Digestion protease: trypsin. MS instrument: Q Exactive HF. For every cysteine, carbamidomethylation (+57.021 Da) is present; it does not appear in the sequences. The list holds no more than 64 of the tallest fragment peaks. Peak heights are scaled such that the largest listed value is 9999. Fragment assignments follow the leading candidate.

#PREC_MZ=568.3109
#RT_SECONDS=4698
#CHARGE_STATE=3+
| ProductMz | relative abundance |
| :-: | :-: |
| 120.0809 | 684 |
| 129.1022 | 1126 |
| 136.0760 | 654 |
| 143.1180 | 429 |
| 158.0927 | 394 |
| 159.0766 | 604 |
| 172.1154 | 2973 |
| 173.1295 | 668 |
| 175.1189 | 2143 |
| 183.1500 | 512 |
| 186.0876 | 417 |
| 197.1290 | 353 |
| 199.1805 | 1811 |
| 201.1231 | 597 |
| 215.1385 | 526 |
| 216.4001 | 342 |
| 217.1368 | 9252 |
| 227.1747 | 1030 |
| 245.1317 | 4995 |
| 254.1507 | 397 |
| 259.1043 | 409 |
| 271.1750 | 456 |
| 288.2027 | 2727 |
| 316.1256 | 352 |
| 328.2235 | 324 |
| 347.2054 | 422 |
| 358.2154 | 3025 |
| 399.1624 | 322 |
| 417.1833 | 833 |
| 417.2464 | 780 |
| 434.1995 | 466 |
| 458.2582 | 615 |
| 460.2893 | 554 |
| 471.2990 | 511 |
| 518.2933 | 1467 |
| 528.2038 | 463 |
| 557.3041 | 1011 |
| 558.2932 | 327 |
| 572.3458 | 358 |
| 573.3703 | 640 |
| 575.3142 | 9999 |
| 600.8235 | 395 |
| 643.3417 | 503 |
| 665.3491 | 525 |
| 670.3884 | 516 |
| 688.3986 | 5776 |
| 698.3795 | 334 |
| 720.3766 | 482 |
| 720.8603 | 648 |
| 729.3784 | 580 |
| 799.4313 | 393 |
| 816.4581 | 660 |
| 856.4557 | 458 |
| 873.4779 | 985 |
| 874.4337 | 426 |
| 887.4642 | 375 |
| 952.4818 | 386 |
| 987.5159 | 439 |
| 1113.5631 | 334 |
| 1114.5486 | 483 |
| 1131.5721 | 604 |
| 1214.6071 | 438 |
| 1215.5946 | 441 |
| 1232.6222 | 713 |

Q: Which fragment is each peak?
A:
175.1189	y(1)
288.2027	y(2)
417.2464	y(3)
518.2933	y(4)
575.3142	y(5)
688.3986	y(6)
816.4581	y(7)
873.4779	y(8)
987.5159	y(9)
1131.5721	y(11)
1232.6222	y(12)
245.1317	b(2)
358.2154	b(3)
471.2990	b(4)
572.3458	b(5)
887.4642	b(9)
158.0927	y(1)-NH3
271.1750	y(2)-NH3
557.3041	y(5)-H2O
558.2932	y(5)-NH3
670.3884	y(6)-H2O
799.4313	y(7)-NH3
856.4557	y(8)-NH3
1113.5631	y(11)-H2O
1114.5486	y(11)-NH3
1214.6071	y(12)-H2O
1215.5946	y(12)-NH3
217.1368	a(2)
159.0766	internal-TG
186.0876	internal-GQ
197.1290	internal-IT-H2O
199.1805	internal-IL-CO
215.1385	internal-IT
227.1747	internal-IL
259.1043	internal-GSN
316.1256	internal-GSNG
328.2235	internal-LIT

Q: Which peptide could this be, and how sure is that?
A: MILITGSNGQLGTELR, probability 0.99

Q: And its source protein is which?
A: dTDP-4-dehydrorhamnose reductase (rmlD, O33664), residues 1 to 16; it is shared, with other genes numbering 1.

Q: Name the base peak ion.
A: At m/z 575.3142 the ion is y(5), which denotes the last 5 residues (GTELR), charge 1+.